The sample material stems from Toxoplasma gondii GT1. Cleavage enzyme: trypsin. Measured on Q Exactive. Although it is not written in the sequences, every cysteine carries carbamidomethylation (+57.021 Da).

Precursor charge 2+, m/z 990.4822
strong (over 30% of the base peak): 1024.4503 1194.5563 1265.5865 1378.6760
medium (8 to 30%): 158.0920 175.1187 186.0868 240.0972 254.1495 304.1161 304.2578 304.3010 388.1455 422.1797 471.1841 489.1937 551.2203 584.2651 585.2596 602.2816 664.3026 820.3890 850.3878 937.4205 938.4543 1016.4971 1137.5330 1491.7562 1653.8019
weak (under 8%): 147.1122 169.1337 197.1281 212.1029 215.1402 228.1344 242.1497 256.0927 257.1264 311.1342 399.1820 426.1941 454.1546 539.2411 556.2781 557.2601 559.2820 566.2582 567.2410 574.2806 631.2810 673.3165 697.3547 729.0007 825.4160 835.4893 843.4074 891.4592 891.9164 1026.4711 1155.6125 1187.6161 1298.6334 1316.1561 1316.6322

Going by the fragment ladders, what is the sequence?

The precursor m/z of 990.4822 at charge 2+ translates to a neutral mass of 1978.950 Da.

y series (read from the C-terminus; start 19.018, water plus a proton):
y1 175.1187: +156.1009 = R
y3 422.1797: +247.0610 = possibly C(+57.02) + S
y4 551.2203: +129.0406 = E
y5 664.3026: +113.0823 = L/I
y6 850.3878: +186.0852 = W
y7 937.4205: +87.0327 = S
y8 1024.4503: +87.0298 = S
y9 1137.5330: +113.0827 = L/I
y10 1194.5563: +57.0233 = G
y11 1265.5865: +71.0302 = A
y12 1378.6760: +113.0895 = L/I
y13 1491.7562: +113.0802 = L/I
Beyond the last y ion, up to the whole peptide (MH+): 488.20 = a gap (residues unknown)

b series | from N-terminus | start H+ (1.007):
b2 186.0868: +185.0795 = possibly A + N, or G + Q
b4 388.1455: +202.0587 = possibly A + M, or D + S
b5 489.1937: +101.0482 = T
b6 602.2816: +113.0879 = L/I
b(n) 843.4074: +241.1258 = possibly L/I + Q
b(n) 1316.6322: +473.2248 = a gap (residues unknown)

These steps get as far as [gap 185.0795][gap 202.0587]TLLAGLSSWLE[gap 247.0610]R, leaving the gaps open. Mass does not tell L from I, so L stands for either.

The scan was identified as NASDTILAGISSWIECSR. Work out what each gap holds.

The gap of 185.0795 is NA, calculated 185.080.
The gap of 202.0587 is SD, calculated 202.059.
The gap of 247.0610 is C[Carbamidomethyl]S, calculated 247.063.
Peptide mass: 1978.942 Da (calculated).

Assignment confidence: confident
Peak assignments: y1 at 175.1187 | y3 at 422.1797 | y4 at 551.2203 | y5 at 664.3026 | y6 at 850.3878 | y7 at 937.4205 | y8 at 1024.4503 | y9 at 1137.5330 | y10 at 1194.5563 | y11 at 1265.5865 | y12 at 1378.6760 | y13 at 1491.7562 | b2 at 186.0868 | b4 at 388.1455 | b5 at 489.1937 | b6 at 602.2816 | b9 at 843.4074 | b13 at 1316.6322 | b3-NH3 at 256.0927 | b5-H2O at 471.1841 | b6-H2O at 584.2651 | b7-H2O at 697.3547 | b9-H2O at 825.4160 | b13-H2O at 1298.6334 | a2 at 158.0920 | a6 at 574.2806 | int. TI-H2O at 197.1281 | int. TI at 215.1402 | int. LAG at 242.1497 | int. SDT at 304.1161